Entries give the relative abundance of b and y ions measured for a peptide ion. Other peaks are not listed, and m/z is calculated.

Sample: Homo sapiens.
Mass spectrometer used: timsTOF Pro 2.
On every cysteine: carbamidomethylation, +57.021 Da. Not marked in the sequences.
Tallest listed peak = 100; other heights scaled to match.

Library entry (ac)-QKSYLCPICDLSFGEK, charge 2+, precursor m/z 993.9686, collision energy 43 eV
[386.203,61.3] <b3>
[549.267,100.0] <b4>
[662.351,75.3] <b5>
[795.388,41.9] <y7>
[1307.576,43.0] <b10>
[1325.586,11.8] <y11>
[1420.660,79.6] <b11>
[1438.671,60.2] <y12>

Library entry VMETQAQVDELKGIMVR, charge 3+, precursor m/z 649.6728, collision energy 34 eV
[575.333,39.5] <y5>
[580.329,58.2] <y10^2>
[679.877,62.8] <y12^2>
[703.428,66.3] <y6>
[788.361,27.9] <b7>
[794.430,47.7] <y14^2>
[858.951,100.0] <y15^2>
[945.555,11.6] <y8>
[1060.582,38.4] <y9>
[1287.709,46.5] <y11>

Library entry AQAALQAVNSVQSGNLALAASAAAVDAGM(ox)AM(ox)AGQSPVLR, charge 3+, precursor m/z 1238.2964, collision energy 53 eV
[342.177,64.5] <b4>
[455.261,41.9] <b5>
[484.324,100.0] <y4>
[571.356,35.5] <y5>
[596.794,79.1] <y11^2>
[753.425,64.5] <b8>
[756.436,70.9] <y7>
[767.871,51.6] <y15^2>
[827.473,53.2] <y8>
[1045.546,69.3] <y10>
[1223.115,21.0] <y26^2>
[1266.631,35.5] <y27^2>
[1605.772,27.4] <y16>
[1676.809,16.1] <y17>

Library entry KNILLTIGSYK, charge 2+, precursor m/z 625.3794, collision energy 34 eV
[310.176,23.9] <y2>
[356.229,50.4] <b3>
[397.208,27.5] <y3>
[454.230,19.3] <y4>
[469.313,25.7] <b4>
[567.314,20.2] <y5>
[668.361,60.5] <y6>
[683.445,100.0] <b6>
[781.445,64.2] <y7>
[796.529,27.5] <b7>
[894.529,19.3] <y8>
[1007.614,32.1] <y9>
[1103.646,9.2] <b10>
[1121.656,40.4] <y10>

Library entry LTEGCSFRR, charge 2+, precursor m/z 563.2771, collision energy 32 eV
[401.203,17.7] <b4>
[561.234,16.3] <b5>
[565.320,100.0] <y4>
[725.351,7.8] <y5>
[782.373,42.6] <y6>
[911.415,44.7] <y7>
[951.435,20.6] <b8>
[1012.463,27.7] <y8>

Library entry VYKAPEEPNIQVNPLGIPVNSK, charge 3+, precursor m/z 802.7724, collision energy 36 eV
[391.234,17.1] <b3>
[414.253,22.9] <y8^2>
[447.256,17.1] <y4>
[462.271,32.9] <b4>
[462.779,82.4] <y9^2>
[514.756,39.4] <b9^2>
[519.801,31.2] <y10^2>
[544.309,100.0] <y5>
[571.298,31.2] <b10^2>
[633.364,51.2] <y12^2>
[635.327,23.5] <b11^2>
[657.393,29.4] <y6>
[684.862,31.8] <b12^2>
[688.366,13.5] <b6>
[689.906,7.1] <y13^2>
[714.414,30.0] <y7>
[741.883,24.1] <b13^2>
[790.409,14.7] <b14^2>
[795.454,40.6] <y15^2>
[817.409,39.4] <b7>
[827.499,33.5] <y8>
[875.462,25.9] <b16^2>
[924.551,48.8] <y9>
[973.023,27.6] <y18^2>
[1008.542,26.5] <y19^2>
[1028.505,50.0] <b9>
[1038.594,36.5] <y10>
[1137.663,25.3] <y11>
[1141.589,22.9] <b10>
[1265.721,36.5] <y12>
[1269.647,25.9] <b11>
[1368.716,12.4] <b12>
[1482.759,14.1] <b13>

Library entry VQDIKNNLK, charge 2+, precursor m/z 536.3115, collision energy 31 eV
[343.161,65.0] <b3>
[488.283,80.0] <y4>
[616.378,20.0] <y5>
[729.462,18.3] <y6>
[812.426,18.3] <b7>
[844.489,100.0] <y7>
[972.547,40.0] <y8>

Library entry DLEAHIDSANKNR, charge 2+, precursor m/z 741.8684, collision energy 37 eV
[229.118,11.6] <b2>
[289.162,69.5] <y2>
[358.161,27.4] <b3>
[417.257,100.0] <y3>
[429.198,10.5] <b4>
[531.300,45.3] <y4>
[566.257,23.2] <b5>
[602.337,40.0] <y5>
[679.341,68.4] <b6>
[689.369,80.0] <y6>
[794.368,48.4] <b7>
[804.396,53.7] <y7>
[917.480,28.4] <y8>
[1054.539,33.7] <y9>
[1066.480,37.9] <b10>
[1125.576,11.6] <y10>
[1194.575,45.3] <b11>
[1254.619,33.7] <y11>

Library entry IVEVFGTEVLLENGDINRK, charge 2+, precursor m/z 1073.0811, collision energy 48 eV
[342.202,42.8] <b3>
[417.257,73.2] <y3>
[441.271,17.9] <b4>
[530.341,44.7] <y4>
[588.339,39.3] <b5>
[645.361,50.0] <b6>
[702.389,19.6] <y6>
[746.408,62.5] <b7>
[816.432,100.0] <y7>
[1058.559,19.6] <y9>
[1087.603,67.9] <b10>
[1270.711,100.0] <y11>
[1399.754,46.4] <y12>
[1500.794,60.7] <b14>

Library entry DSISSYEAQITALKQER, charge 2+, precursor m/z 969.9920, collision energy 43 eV
[304.162,62.3] <y2>
[403.182,19.7] <b4>
[432.220,83.6] <y3>
[490.214,75.4] <b5>
[560.315,39.4] <y4>
[653.278,36.1] <b6>
[673.399,36.1] <y5>
[744.436,78.7] <y6>
[782.320,72.1] <b7>
[845.484,70.5] <y7>
[958.568,100.0] <y8>
[1086.627,77.1] <y9>
[1094.500,83.6] <b10>
[1157.664,82.0] <y10>
[1195.548,41.0] <b11>
[1266.585,98.3] <b12>
[1286.706,36.1] <y11>
[1379.669,16.4] <b13>
[1536.802,19.7] <y13>
[1623.834,49.2] <y14>

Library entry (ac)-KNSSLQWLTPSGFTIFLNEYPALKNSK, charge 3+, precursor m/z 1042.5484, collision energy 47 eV
[372.188,56.7] <b3>
[476.283,58.9] <y4>
[572.304,100.0] <b5>
[589.367,46.7] <y5>
[757.457,65.6] <y7>
[921.493,34.4] <y16^2>
[1100.573,63.3] <b9>
[1233.621,68.9] <b21^2>

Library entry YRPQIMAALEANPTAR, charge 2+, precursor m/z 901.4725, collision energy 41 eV
[320.172,51.1] <b2>
[629.337,62.2] <y6>
[758.379,100.0] <y7>
[860.445,24.4] <b7>
[871.463,68.9] <y8>
[1044.566,22.2] <b9>
[1173.609,84.4] <b10>
[1358.688,28.9] <b12>
[1455.741,53.3] <b13>